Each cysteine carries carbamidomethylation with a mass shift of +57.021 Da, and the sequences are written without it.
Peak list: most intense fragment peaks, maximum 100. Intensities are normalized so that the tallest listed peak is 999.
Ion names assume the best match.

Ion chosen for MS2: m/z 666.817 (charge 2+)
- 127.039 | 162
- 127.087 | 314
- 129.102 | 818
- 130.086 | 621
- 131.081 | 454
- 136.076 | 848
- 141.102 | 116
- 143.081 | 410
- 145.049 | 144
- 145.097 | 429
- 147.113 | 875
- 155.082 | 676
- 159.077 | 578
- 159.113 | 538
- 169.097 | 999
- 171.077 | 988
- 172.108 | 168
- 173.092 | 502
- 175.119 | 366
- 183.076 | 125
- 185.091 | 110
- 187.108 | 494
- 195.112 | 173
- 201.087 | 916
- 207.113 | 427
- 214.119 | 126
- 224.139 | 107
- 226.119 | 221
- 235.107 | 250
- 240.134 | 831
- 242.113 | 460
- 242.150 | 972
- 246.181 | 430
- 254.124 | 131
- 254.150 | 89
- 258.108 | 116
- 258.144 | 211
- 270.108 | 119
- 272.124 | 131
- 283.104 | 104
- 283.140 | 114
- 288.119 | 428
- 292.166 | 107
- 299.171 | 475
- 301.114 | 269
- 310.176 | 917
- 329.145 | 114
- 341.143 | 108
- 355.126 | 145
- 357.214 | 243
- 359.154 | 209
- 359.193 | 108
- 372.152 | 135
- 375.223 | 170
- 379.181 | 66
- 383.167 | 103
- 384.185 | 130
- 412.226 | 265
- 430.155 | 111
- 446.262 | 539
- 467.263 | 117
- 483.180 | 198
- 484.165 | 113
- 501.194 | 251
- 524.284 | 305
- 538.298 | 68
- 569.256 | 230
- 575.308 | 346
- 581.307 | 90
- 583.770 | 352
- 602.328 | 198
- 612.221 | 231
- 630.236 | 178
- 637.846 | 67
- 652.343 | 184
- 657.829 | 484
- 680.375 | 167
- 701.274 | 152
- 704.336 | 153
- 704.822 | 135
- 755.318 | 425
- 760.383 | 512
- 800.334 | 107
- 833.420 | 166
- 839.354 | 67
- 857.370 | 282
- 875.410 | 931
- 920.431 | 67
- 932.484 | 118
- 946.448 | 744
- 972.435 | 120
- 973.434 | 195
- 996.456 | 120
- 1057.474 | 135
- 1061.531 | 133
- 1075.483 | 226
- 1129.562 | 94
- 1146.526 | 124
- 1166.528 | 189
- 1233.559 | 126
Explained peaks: 147.113 = y1 +K, 246.181 = y2 +V, 375.223 = y3 +E, 446.262 = y4 +A, 575.308 = y5 +E, 760.383 = y7 +GQ, 875.410 = y8 +D, 946.448 = y9 +A, 1075.483 = y10 +E, 1146.526 = y11 +A, 1233.559 = y12 +S, 187.108 = b2 +VS, 258.144 = b3 +A, 129.102 = y1-H2O, 130.086 = y1-NH3, 357.214 = y3-H2O, 1057.474 = y10-H2O, 169.097 = b2-H2O, 240.134 = b3-H2O, 159.113 = a2, 270.108 = SAE-H2O internal, 272.124 = AEA internal, 288.119 = SAE internal, 301.114 = DGQ internal, 329.145 = QEA internal, 359.154 = SAEA internal, 372.152 = ADGQ internal, 430.155 = DGQE internal
Candidates, best first:
1) VSAEADGQEAEVK [near certain]
PTMs: none
Calculated mass: 1331.6205 Da
Cleavages seen: 11 of 12
Taxon: Treponema denticola
Measured neutral mass: 1331.619 Da
Order taken from the database: G7-Q8

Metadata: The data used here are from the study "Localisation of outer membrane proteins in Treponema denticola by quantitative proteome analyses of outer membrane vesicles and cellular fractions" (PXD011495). The sample was taken from Treponema denticola ATCC 35405. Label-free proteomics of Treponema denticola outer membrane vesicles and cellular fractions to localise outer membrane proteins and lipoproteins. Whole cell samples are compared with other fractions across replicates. Digestion of the proteins employed trypsin. Measured on Q Exactive.